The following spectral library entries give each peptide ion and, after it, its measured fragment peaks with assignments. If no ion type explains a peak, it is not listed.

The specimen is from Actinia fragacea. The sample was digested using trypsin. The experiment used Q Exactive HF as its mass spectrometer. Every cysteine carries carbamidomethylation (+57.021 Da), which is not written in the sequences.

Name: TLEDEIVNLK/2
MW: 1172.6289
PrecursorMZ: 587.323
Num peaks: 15
102.055 5 imm. E
129.102 10 y1-H2O
130.086 9 y1-NH3
147.113 14 y1
187.144 100 a2
197.128 7 b2-H2O
215.139 29 b2
260.196 8 y2
374.118 5 internal EDE
374.239 13 y3
473.306 12 y4
715.434 7 y6
830.460 16 y7
941.493 6 y8-H2O
959.502 30 y8
Chance of being right: 99%

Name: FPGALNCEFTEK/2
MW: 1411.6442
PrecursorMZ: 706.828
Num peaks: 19
102.055 17 imm. E
120.081 89 imm. F
129.102 50 y1-H2O
130.086 18 y1-NH3
133.043 29 imm. C(cam)
147.112 53 y1
155.081 27 internal PG
217.133 30 a2
226.118 44 internal PGA
258.144 16 y2-H2O
302.149 14 b3
339.202 29 internal PGAL
524.270 19 y4
633.294 100 y11++
813.341 17 y6
927.385 46 y7
1040.468 29 y8
1168.530 86 y10
1265.574 14 y11
Chance of being right: 99%

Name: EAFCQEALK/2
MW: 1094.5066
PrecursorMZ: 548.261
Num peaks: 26
101.071 6 imm. Q
102.055 16 a1
120.081 100 imm. F
129.102 27 y1-H2O
130.086 17 y1-NH3
133.043 23 imm. C(cam)
147.112 34 y1
173.091 25 a2
183.076 10 b2-H2O
201.086 17 b2
260.195 11 y2
289.095 7 internal CQ
308.105 9 internal FC
329.144 8 internal QEA
330.143 5 b3-H2O
331.233 13 y3
374.686 9 y6++
418.137 8 internal CQE
448.219 11 y7++
460.274 11 y4
489.172 8 internal CQEA
571.307 13 y5-NH3
588.332 22 y5
731.337 7 y6-NH3
748.362 52 y6
895.430 22 y7
Chance of being right: 99%

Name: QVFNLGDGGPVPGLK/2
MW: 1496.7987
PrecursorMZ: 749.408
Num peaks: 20
101.071 12 a1
120.081 43 imm. F
129.102 18 y1-H2O
130.086 10 y1-NH3
147.112 30 y1
200.138 41 a2
212.102 16 internal GGP
228.134 27 b2
260.196 16 y2
262.118 14 internal FN
375.201 11 b3
414.270 100 y4
471.238 13 b4-H2O
472.217 10 b4-NH3
585.298 20 b5-NH3
724.433 18 y8
740.398 14 p-H2O++
896.480 55 y10
1009.557 16 y11
1270.666 22 y13
Chance of being right: 99%